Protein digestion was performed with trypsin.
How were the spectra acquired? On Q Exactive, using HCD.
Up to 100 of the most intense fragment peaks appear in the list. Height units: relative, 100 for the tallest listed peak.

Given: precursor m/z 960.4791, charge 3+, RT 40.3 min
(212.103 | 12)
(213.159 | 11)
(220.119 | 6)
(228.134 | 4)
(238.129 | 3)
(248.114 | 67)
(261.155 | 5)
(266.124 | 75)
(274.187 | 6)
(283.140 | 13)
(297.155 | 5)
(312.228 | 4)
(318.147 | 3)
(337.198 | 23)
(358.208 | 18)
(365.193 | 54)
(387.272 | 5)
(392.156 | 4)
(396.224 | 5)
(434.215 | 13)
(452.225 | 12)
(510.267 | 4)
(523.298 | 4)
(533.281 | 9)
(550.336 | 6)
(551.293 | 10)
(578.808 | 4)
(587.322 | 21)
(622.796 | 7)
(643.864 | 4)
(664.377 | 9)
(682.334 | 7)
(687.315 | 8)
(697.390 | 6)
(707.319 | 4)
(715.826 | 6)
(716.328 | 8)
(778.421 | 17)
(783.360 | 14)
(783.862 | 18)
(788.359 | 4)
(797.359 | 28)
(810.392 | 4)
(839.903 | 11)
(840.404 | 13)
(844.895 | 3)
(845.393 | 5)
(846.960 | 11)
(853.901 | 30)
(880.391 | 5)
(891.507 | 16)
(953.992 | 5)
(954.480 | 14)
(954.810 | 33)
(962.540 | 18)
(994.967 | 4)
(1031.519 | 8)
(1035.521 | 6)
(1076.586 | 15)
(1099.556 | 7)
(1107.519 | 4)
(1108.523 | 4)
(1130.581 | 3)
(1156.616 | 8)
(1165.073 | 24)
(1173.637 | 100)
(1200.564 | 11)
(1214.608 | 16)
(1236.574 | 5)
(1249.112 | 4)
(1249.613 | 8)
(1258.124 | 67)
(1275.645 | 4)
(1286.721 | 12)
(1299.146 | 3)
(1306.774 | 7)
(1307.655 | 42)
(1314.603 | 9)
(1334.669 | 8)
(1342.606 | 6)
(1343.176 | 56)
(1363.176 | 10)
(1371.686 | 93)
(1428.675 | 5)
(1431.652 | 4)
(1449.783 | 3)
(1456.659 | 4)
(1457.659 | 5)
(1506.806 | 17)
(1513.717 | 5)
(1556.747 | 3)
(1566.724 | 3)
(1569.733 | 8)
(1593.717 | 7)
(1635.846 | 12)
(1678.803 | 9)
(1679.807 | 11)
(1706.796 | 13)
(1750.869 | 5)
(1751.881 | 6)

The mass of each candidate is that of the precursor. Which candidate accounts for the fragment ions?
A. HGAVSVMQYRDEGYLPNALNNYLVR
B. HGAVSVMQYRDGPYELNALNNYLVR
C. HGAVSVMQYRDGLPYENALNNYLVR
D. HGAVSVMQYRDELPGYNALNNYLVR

(A)
Matches among the b and y ions: 40 for A, 28 for B, 28 for C and 30 for D.

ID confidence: 99%
Fragment assignments: 212.103 = int. PN; 213.159 = int. LV; 228.134 = int. LN; 238.129 = a3+; 248.114 = b3-H2O+; 266.124 = b3+; 274.187 = y2+; 283.140 = int. PNA; 318.147 = int. SVM; 337.198 = a4+; 365.193 = b4+; 387.272 = y3+; 392.156 = int. NNY; 396.224 = int. LPNA; 434.215 = b5-H2O+; 452.225 = b5+; 510.267 = int. PNALN; 523.298 = a6+; 533.281 = b6-H2O+; 550.336 = y4+; 551.293 = b6+; 578.808 = y10-NH3++; 587.322 = y10++; 622.796 = b11++; 643.864 = y11++; 664.377 = y5+; 682.334 = b7+; 687.315 = b12++; 707.319 = b13-NH3++; 715.826 = b13++; 716.328 = b13++ M+1; 778.421 = y6+; 788.359 = b14-H2O++; 797.359 = b14++; 810.392 = b8+; 844.895 = b15-H2O++; 845.393 = b15-NH3++; 853.901 = b15++; 891.507 = y7+; 953.992 = y16++; 954.480 = p-H2O+++; 954.810 = p-NH3+++; 962.540 = y8+; 994.967 = b18++; 1035.521 = y17++; 1076.586 = y9+; 1099.556 = y18++; 1108.523 = b20++; 1156.616 = y10-NH3+; 1165.073 = y19++; 1173.637 = y10+; 1214.608 = y20++; 1249.112 = y21-H2O++; 1249.613 = y21-NH3++; 1258.124 = y21++; 1286.721 = y11+; 1299.146 = y22-NH3++; 1307.655 = y22++; 1334.669 = y23-NH3++; 1343.176 = y23++; 1363.176 = y24-NH3++; 1371.686 = y24++; 1449.783 = y12+; 1506.806 = y13+; 1593.717 = b14+; 1635.846 = y14+; 1678.803 = a15+; 1679.807 = a15+ M+1; 1706.796 = b15+; 1750.869 = y15+; 1751.881 = y15+ M+1